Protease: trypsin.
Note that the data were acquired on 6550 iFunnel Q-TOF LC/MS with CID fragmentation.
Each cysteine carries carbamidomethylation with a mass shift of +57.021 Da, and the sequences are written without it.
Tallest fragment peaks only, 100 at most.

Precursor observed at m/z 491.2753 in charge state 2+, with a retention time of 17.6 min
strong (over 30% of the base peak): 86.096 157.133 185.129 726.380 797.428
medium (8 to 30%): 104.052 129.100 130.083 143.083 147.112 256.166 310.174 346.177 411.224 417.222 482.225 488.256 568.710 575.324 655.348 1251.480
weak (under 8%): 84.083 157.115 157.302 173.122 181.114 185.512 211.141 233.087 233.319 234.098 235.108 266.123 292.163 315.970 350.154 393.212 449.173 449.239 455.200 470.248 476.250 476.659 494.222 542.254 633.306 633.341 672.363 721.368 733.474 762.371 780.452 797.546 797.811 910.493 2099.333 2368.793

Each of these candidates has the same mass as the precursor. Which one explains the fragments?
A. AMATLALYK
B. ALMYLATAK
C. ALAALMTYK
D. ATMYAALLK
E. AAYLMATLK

Which one? C, ALAALMTYK.

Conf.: 99%
Matched peaks: 86.096 [imm L/I], 157.133 [a2], 185.129 [b2], 797.428 [y7], 726.380 [y6], 256.166 [b3], 411.224 [y3], 104.052 [imm M], 310.174 [y2], 655.348 [y5], 129.100 [y1-H2O], 147.112 [y1], 346.177 [internal LMT], 910.493 [y8], 672.363 [b7], 292.163 [y2-H2O], 393.212 [y3-H2O], 542.254 [y4]